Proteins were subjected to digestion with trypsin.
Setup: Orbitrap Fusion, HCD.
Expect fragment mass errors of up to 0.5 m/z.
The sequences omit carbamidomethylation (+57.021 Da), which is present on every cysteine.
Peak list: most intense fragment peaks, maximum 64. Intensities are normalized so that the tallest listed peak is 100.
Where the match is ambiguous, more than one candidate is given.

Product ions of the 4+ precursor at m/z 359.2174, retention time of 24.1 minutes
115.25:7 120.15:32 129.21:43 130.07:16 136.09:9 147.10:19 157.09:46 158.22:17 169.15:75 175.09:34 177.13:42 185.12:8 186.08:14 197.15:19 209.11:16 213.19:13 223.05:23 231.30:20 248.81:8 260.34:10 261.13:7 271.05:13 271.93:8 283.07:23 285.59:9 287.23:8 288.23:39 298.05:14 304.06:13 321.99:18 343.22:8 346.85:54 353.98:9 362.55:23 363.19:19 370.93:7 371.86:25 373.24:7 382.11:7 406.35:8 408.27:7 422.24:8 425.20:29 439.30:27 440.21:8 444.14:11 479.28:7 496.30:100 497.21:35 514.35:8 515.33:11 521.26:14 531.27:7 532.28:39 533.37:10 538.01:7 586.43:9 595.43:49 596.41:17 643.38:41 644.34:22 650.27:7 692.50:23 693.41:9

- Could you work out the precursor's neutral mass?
  Take the m/z, subtract 1.00728, multiply what remains by 4, and you get 1432.840 Da.

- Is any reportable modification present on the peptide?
  Negative.

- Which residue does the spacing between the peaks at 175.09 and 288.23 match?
  A residue mass of 113.08, that of leucine or isoleucine (L/I), matches the observed gap of 113.14.

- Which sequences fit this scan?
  {"GFRPGKVPVAHLR": "99%"}

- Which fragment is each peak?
  496.30,y4
346.85,y6++
595.43,y5
157.09,y1-H2O
177.13,a2
643.38,b6
288.23,y2
497.21,y4 iso1
175.09,y1
120.15,imm F
425.20,y3
371.86,b7++
692.50,y6
644.34,b6 iso1
596.41,y5 iso1
515.33,b5
693.41,y6 iso1
343.22,b3-H2O
479.28,y4-NH3
408.27,y3-NH3

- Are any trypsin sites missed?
  1, located after K6.

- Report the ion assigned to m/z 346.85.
  What appears at m/z 346.85 is y6++, namely the last 6 residues (PVAHLR), charge 2+.

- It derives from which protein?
  Trigger factor (tig, A9W5F4), residues 43 to 55.

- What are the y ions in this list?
  y1, y2, y3, y4, y5 and y6.